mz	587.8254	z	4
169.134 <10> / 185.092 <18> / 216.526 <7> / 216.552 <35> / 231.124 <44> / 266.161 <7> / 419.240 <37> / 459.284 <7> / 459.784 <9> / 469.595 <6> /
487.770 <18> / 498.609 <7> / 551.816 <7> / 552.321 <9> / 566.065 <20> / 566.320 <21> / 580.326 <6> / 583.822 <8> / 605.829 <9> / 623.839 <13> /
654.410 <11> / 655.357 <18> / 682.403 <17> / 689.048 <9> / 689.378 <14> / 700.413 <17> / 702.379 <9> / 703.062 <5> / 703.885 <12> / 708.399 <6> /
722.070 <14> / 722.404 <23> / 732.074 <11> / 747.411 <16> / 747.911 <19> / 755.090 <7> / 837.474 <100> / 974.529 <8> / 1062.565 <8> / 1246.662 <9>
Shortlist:
1. SPVKRTYLWDKHPIRPFAH | probable
Modifications: none | Calculated mass: 2347.2702 Da | Precursor error: +1.0 ppm | Intensity explained: 60% | Bonds covered: 7 of 18 | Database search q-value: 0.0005 | Protein's organism: Hermetia illucens
Peak labels: {"b_2": 185.092, "internal KH": 266.161, "y_7^2": 419.240, "y_8^2": 487.770, "y_9^2": 551.816, "y_9^2+i": 552.321, "y_18^4": 566.065, "b_9^2": 566.320, "b_10^2": 623.839, "internal PIRPFA": 682.403, "y_16^3": 689.048, "y_16^3+i": 689.378, "y_17^3": 722.070, "y_17^3+i": 722.404, "b_12-H2O^2": 747.411, "b_12-H2O^2+i": 747.911, "y_7": 837.474, "y_8": 974.529, "b_10": 1246.662}

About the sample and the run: The biological source of the sample is Hermetia illucens. The peptides went into the measurement without being digested by a protease. The fragmentation method was HCD, and the measurements were made on Q Exactive HF-X.